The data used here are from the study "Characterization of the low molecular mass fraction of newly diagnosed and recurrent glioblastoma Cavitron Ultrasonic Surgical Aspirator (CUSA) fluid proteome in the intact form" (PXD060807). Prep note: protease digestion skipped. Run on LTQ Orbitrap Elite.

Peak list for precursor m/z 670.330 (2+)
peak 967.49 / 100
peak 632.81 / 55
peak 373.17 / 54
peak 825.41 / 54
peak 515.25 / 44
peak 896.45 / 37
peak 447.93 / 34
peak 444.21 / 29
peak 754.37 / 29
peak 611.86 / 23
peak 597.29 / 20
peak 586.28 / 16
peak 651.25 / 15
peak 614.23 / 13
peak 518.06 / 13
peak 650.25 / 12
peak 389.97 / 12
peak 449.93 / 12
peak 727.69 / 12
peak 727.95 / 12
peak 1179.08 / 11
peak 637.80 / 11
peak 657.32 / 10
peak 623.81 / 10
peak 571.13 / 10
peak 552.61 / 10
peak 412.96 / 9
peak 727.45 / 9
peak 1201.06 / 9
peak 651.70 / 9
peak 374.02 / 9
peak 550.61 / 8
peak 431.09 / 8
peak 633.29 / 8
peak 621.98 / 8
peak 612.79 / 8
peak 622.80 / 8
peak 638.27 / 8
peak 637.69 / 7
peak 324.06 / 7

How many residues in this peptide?
15 amino acid residues.

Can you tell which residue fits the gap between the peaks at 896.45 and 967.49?
Delta = 71.04; match: alanine (A) (residue mass 71.04).

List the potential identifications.
AEKGEPAAAAAPEAG
Reliability: 0.99

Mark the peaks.
y_4 = 373.17, y_5 = 444.21, y_7 = 586.28, y_8 = 657.32, b_5 = 515.25, b_8 = 754.37, b_9 = 825.41, b_10 = 896.45, b_11 = 967.49, b_13^2 = 597.29, b_14^2 = 632.81, b_14-H2O^2 = 623.81

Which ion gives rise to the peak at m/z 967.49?
The peak at m/z 967.49 is b_11: the first 11 residues (AEKGEPAAAAA), charge 1+.